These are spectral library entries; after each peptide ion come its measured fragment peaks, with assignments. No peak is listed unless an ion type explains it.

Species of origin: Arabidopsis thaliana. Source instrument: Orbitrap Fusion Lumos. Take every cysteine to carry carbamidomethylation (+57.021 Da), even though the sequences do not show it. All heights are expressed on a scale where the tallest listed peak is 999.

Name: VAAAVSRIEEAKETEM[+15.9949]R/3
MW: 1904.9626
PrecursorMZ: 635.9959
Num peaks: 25
143.12 434 a2
171.11 586 b2
175.12 99 y1
214.12 95 internal AAA
242.15 253 b3
313.19 164 b4
322.15 122 y2
440.71 129 y7++
552.24 111 y4
579.29 200 y15+++
602.97 189 y16+++
614.66 430 precursor-CH4SO+++
617.29 98 y10-H2O++
681.29 213 y5
747.87 162 y12++
748.37 181 y12++ isotope
765.40 107 y13-CH4SO++
797.40 284 y13++
800.92 159 y14-CH4SO++
832.92 328 y14++
836.44 442 y15-CH4SO++
868.44 999 y15++
871.96 243 y16-CH4SO++
903.96 549 y16++
1026.56 129 b10
Chance of being right: 99%

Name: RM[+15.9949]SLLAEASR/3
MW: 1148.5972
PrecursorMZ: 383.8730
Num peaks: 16
158.09 160 y1-NH3
175.12 373 y1
201.09 180 internal AE
245.12 254 y2-NH3
262.15 226 y2
304.14 175 b2
333.19 833 y3
391.18 610 b3
440.26 178 b4-CH4SO
444.22 151 y4-H2O
462.23 654 y4
476.27 389 a4
504.26 875 b4
533.27 999 y5
553.35 172 b5-CH4SO
617.35 275 b5
Chance of being right: 99%

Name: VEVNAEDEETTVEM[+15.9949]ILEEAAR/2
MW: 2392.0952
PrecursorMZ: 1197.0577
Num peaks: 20
201.12 274 a2
229.12 440 b2
317.19 276 y3
414.20 435 internal EVNA
443.21 194 internal LEEA
446.24 382 y4
513.27 367 b5
575.28 575 y5
688.36 395 y6
948.48 445 y8
1013.52 283 y9-CH4SO
1077.52 999 y9
1176.59 331 y10
1277.64 812 y11
1314.69 334 y12-CH4SO
1378.69 741 y12
1507.72 654 y13
1636.76 266 y14
1637.79 275 y14 isotope
1751.80 336 y15
Chance of being right: 99%

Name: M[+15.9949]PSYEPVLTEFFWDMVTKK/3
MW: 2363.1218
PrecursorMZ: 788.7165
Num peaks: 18
120.08 999 imm. F
129.10 310 y1-H2O
136.08 230 imm. Y
147.11 182 y1
159.09 219 imm. W
181.10 256 b2-CH4SO
197.13 141 internal PV
231.10 153 internal TE
245.09 159 b2
376.25 168 y3
606.36 172 y5
624.23 222 b5
721.39 283 y6
820.36 343 b7
870.96 295 y14++
907.47 595 y7
1054.54 362 y8
1201.61 270 y9
Chance of being right: 99%